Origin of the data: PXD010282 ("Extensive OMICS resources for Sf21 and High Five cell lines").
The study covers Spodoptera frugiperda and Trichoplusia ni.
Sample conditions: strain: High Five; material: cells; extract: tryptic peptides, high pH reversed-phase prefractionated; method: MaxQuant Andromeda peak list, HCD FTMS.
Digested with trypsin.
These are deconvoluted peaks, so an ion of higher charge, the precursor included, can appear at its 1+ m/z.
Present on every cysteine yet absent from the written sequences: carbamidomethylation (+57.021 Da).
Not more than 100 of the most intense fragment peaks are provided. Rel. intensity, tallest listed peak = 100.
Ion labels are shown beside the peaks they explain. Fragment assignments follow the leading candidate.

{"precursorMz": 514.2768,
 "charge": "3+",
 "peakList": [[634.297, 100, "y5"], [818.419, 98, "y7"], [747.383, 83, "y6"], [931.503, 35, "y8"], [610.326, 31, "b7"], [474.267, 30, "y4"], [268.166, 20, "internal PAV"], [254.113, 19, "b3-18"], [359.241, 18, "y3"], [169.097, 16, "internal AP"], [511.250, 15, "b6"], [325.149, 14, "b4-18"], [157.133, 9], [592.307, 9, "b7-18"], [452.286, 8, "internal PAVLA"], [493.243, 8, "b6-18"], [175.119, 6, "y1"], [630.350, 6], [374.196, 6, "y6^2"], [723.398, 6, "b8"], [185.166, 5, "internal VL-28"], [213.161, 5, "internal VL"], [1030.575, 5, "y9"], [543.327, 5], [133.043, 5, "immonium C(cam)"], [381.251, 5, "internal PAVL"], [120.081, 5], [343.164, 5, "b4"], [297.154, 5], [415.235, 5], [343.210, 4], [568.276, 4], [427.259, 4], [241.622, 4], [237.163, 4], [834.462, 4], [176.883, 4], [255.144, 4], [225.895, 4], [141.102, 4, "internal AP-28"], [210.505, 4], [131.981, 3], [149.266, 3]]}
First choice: EAAAPAVLALCDALR [very high]
Chemical formula: C66H113N19O21S
Theoretical neutral mass: 1539.8079 Da
Share of listed intensity explained: 87%
Bond coverage: 9 of 14
Protein: Cysteine--tRNA ligase, cytoplasmic (LOC113508287, A0A7E5X3M7)
Stretches of unproven order: E1-A4, P5-A6, A13-L14